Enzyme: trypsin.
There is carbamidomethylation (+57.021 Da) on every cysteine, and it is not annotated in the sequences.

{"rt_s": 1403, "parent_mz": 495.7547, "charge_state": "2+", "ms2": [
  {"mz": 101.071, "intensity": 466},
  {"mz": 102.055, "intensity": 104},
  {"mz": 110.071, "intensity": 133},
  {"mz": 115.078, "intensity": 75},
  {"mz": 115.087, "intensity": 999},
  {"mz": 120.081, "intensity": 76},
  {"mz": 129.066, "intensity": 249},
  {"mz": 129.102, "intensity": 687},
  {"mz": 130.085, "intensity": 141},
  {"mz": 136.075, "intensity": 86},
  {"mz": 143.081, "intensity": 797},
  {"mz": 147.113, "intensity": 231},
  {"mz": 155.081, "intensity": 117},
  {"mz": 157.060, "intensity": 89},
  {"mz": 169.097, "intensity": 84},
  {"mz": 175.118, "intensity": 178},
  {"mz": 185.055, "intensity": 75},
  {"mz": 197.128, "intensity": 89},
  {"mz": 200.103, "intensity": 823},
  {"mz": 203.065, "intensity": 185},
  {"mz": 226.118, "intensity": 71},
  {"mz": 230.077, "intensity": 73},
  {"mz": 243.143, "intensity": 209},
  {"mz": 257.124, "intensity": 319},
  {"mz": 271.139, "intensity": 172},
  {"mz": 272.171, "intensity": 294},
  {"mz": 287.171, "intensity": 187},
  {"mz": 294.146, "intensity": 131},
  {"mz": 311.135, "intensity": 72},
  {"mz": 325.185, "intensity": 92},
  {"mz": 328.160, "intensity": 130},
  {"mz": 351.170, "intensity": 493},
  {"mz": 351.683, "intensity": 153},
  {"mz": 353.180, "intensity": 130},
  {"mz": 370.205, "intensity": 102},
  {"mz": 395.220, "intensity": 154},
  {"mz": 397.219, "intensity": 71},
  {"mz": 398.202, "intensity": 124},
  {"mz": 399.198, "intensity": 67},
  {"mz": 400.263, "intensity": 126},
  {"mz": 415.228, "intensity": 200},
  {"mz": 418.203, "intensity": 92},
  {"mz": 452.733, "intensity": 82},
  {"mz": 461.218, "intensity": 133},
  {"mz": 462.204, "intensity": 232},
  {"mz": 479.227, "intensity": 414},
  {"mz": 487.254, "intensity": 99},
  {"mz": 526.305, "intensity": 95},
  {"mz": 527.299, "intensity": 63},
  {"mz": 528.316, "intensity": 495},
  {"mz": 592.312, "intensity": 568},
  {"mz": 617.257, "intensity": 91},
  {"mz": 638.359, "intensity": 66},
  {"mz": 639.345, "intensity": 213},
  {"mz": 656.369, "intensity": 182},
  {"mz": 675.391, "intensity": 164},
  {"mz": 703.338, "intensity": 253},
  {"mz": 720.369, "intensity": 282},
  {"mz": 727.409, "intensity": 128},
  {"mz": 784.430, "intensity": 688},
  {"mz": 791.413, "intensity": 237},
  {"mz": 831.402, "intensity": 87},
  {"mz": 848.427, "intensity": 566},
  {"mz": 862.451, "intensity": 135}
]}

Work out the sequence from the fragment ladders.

The precursor sits at m/z 495.7547 with charge 2+, so the neutral mass is 989.495 Da.

Reading from the C-terminal end, the y series starts at water plus a proton (19.018):
y1 147.113: +128.095 = K
y2 294.146: +147.033 = M(+15.99)
y3 351.170: +57.024 = G
y4 479.227: +128.057 = Q
y5 592.312: +113.085 = L/I
y6 720.369: +128.057 = Q
y7 791.413: +71.044 = A
y8 848.427: +57.014 = G
The gap from the last y ion to the whole peptide (MH+) is 142.08, which corresponds to a mass that would fit A + A

Reading from the N-terminal end, the b series starts at a proton (1.007):
b2 143.081: +142.074 = a mass that would fit A + A
b3 200.103: +57.022 = G
b4 271.139: +71.036 = A
b5 399.198: +128.059 = Q

Putting the steps together: {142.074}GAQLQGM(ox)K. This is not a full sequence. L = Leu or Ile.

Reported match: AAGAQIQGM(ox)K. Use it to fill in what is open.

- AA: calculated 142.074, observed 142.074
Total: 989.496 Da calculated, 989.495 Da from the precursor.

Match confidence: near certain, 99%
Annotated peaks:
101.071: imm Q
115.087: a2
129.066: internal-AG
129.102: y1-H2O
130.085: y1-NH3
143.081: b2
147.113: y1
200.103: b3
243.143: a4
257.124: internal-GAQ
271.139: b4
287.171: y3-CH4SO
294.146: y2
328.160: internal-AGAQ
351.170: y3
370.205: internal-QIQ
399.198: b5
415.228: y4-CH4SO
461.218: y4-H2O
462.204: y4-NH3
479.227: y4
528.316: y5-CH4SO
592.312: y5
656.369: y6-CH4SO
703.338: y6-NH3
720.369: y6
727.409: y7-CH4SO
784.430: y8-CH4SO
791.413: y7
831.402: y8-NH3
848.427: y8